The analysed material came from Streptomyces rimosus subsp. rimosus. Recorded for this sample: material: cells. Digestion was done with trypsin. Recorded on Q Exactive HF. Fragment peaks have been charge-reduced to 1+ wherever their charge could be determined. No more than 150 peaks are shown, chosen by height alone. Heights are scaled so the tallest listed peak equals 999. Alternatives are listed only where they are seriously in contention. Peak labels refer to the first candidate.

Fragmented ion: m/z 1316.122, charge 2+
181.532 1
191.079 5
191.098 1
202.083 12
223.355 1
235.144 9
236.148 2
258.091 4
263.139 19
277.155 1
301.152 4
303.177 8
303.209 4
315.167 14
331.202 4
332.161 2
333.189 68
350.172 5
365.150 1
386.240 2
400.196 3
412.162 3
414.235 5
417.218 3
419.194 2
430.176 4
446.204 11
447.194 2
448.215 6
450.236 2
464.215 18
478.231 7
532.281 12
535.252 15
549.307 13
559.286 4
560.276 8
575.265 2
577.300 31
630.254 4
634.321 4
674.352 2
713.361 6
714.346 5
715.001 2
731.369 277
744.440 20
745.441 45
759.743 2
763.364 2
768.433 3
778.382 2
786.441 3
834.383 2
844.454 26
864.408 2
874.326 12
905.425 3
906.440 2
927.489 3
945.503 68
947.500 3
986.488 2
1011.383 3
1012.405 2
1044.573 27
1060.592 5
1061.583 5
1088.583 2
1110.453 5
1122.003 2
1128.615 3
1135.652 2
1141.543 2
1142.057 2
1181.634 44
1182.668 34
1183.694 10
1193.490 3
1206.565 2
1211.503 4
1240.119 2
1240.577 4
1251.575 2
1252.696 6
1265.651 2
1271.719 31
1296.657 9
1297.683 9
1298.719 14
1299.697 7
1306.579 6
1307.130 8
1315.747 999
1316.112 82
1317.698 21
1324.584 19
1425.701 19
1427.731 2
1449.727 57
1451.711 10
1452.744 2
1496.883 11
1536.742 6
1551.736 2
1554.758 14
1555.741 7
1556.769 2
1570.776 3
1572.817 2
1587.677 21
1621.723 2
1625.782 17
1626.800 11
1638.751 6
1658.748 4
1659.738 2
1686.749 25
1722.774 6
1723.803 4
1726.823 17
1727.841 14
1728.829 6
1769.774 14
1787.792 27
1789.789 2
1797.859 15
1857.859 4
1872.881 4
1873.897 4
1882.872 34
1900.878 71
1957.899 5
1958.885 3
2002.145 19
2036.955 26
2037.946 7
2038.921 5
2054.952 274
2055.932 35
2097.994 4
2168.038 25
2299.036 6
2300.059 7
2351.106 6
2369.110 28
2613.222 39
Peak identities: 333.189 = y3, 448.215 = y4, 535.252 = y5, 634.321 = y6, 731.369 = y7, 844.454 = y8, 945.503 = y9, 1044.573 = y10, 1181.634 = y11, 1296.657 = y12, 1425.701 = y13, 1625.782 = y15, 1726.823 = y16, 1797.859 = y17, 1957.899 = y18, 2054.952 = y19, 2168.038 = y20, 1141.543 = y21^2, 2369.110 = y22, 263.139 = b2, 350.172 = b3, 464.215 = b4, 577.300 = b5, 674.352 = b6, 834.383 = b7, 905.425 = b8, 1587.677 = b14, 1686.749 = b15, 1787.792 = b16, 1900.878 = b17, 714.346 = y7-NH3, 927.489 = y9-H2O, 1536.742 = y14-H2O, 2036.955 = y19-H2O, 2351.106 = y22-H2O, 332.161 = b3-H2O, 446.204 = b4-H2O, 559.286 = b5-H2O, 560.276 = b5-NH3, 1769.774 = b16-H2O, 1882.872 = b17-H2O, 235.144 = a2, 549.307 = a5, 1658.748 = a15, 1872.881 = a17, 1307.130 = precursor-H2O^2, 202.083 = internal SN, 258.091 = internal PC[Carbamidomethyl], 301.152 = internal VSN, 315.167 = internal SNL, 414.235 = internal VSNL, 430.176 = internal PC[Carbamidomethyl]AT, 630.254 = internal PC[Carbamidomethyl]ATAE, 236.148 = a2 13C, 1659.738 = a15 13C, 1873.897 = a17 13C, 2037.946 = y19-H2O 13C
Matches:
#1 YVSNLPC[Carbamidomethyl]ATAEEDHVTIPVSDGTR (near certain)
PTMs: carbamidomethylation on C7; Theoretical neutral mass: 2630.2282 Da; Matched intensity: 44%; Bond coverage: 19 of 23; Taxon: Streptomyces rimosus; Observed mass: 2630.229 Da